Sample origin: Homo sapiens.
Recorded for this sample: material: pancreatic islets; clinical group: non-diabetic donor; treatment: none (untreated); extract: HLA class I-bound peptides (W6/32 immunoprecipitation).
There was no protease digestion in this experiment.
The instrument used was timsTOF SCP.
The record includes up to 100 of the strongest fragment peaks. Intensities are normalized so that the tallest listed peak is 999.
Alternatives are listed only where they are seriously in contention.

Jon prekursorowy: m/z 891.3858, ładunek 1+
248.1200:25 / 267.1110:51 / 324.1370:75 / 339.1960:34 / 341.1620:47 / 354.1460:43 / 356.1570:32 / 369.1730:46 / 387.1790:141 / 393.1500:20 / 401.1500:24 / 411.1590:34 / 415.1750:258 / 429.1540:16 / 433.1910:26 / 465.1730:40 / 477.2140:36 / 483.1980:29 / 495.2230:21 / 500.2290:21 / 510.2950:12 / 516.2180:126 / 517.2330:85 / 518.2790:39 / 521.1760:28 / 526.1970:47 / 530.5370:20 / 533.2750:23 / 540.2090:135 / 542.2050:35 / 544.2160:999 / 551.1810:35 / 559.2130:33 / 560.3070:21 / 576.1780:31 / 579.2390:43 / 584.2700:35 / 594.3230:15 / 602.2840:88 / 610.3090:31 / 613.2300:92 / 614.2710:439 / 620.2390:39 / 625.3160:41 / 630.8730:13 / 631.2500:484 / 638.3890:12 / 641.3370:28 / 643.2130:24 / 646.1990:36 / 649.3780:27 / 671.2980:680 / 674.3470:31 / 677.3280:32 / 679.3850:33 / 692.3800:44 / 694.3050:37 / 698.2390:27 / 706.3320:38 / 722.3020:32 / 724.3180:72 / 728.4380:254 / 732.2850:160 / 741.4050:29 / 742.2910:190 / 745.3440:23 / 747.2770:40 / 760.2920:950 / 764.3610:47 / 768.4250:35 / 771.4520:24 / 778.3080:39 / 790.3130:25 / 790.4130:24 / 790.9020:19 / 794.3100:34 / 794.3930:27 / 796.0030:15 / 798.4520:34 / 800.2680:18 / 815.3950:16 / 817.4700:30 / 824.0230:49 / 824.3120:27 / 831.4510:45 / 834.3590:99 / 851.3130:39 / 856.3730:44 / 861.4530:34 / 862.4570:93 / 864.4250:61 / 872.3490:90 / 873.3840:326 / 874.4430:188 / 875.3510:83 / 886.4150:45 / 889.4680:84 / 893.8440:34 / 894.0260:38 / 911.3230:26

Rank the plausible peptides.
GYGHESEL (99%)

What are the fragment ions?
477.21 [y_4], 614.27 [y_5], 671.30 [y_6], 834.36 [y_7], 415.18 [b_4], 544.22 [b_5], 631.25 [b_6], 760.29 [b_7], 526.20 [b_5-H2O], 613.23 [b_6-H2O], 742.29 [b_7-H2O], 387.18 [a_4], 516.22 [a_5], 732.29 [a_7], 873.38 [precursor-H2O], 267.11 [int(HE)], 354.15 [int(HES)], 411.16 [int(GHES)]

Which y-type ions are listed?
y4, y5, y6 and y7.

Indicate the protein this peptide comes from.
RNA-binding protein 4 (RBM4, Q9BWF3), residues 326 to 333.